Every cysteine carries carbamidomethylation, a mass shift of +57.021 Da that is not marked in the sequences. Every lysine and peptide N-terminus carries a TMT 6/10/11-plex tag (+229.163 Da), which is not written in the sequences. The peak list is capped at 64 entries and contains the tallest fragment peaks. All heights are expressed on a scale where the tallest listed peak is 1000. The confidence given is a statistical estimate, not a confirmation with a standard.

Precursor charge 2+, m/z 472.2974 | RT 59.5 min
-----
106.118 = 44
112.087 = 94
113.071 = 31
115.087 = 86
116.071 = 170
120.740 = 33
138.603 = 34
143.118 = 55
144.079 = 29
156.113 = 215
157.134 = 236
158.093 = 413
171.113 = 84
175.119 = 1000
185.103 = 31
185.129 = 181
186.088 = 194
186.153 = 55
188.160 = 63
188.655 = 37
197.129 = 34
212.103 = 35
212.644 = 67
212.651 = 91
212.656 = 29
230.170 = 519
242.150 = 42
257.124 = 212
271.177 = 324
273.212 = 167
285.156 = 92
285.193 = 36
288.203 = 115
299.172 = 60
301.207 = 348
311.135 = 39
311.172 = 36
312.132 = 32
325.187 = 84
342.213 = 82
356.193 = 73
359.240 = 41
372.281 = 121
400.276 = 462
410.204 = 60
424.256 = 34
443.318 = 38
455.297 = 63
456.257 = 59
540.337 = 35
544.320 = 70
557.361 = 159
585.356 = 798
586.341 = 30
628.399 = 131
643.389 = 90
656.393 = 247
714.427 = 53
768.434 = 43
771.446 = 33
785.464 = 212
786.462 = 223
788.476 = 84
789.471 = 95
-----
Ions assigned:
  112.087 imm(R-NH3)
  143.118 internal VA-CO
  157.134 internal AL-CO
  158.093 y1-NH3
  171.113 internal VA
  175.119 y1
  185.129 internal AL
  186.088 internal AN
  230.170 cleaved tag
  257.124 internal ANA
  271.177 y2-NH3
  273.212 a1
  285.156 internal VAN
  288.203 y2
  299.172 internal NAL
  301.207 b1
  342.213 y3-NH3
  356.193 internal VANA
  359.240 y3
  372.281 a2
  400.276 b2
  443.318 a3
  456.257 y4-NH3
  544.320 y5
  557.361 a4
  585.356 b4
  628.399 a5
  643.389 y6
  656.393 b5
Putative IDs:
#1 AVANALR, probability 0.95
Explained intensity: 74%
From protein: GH05836p (Dmel\CG10139, Q7K5M2)
Taxon: Drosophila melanogaster
Precursor neutral mass: 942.580 Da
Order not fixed by the main ion series: A3-N4

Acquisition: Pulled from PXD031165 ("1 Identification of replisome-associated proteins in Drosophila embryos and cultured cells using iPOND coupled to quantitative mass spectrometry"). This sample is of Drosophila melanogaster origin. Conditions of this sample: material: whole embryos; time: 3-5 h after egg laying (post-MZT); extract: iPOND streptavidin pull-down of EdU-labelled nascent chromatin; multiplexed conditions: EdU pulse and thymidine chase replicates. Enzyme: trypsin. Frag. method: HCD.